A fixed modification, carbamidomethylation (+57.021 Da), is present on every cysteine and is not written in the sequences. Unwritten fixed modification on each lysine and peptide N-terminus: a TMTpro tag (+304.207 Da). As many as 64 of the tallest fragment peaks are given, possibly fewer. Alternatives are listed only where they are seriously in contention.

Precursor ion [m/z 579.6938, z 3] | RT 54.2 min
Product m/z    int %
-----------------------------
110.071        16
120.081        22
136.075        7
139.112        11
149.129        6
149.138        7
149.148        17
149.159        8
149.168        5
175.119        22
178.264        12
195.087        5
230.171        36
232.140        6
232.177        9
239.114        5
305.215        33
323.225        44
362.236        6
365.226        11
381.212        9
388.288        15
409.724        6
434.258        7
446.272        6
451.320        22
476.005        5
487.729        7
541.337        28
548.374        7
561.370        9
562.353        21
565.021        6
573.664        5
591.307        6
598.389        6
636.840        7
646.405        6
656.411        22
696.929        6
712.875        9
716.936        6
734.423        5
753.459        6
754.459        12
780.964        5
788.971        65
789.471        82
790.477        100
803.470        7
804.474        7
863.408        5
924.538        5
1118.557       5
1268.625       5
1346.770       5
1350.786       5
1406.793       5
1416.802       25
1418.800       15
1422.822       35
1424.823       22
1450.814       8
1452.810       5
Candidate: GWTKPITIGR
Assignment confidence: leaning
Peaks accounted for: 175.119 y1+; 232.140 y2+; 305.215 intact tag; 362.236 b1+; 446.272 y4+; 541.337 b4++; 646.405 b6++; 656.411 y6+; 696.929 b7++

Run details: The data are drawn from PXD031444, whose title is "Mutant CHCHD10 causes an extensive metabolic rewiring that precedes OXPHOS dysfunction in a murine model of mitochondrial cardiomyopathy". This sample is of Mus musculus origin. The sample: material: heart. Protease: trypsin. Instrument: Orbitrap Fusion Lumos; fragmentation: HCD.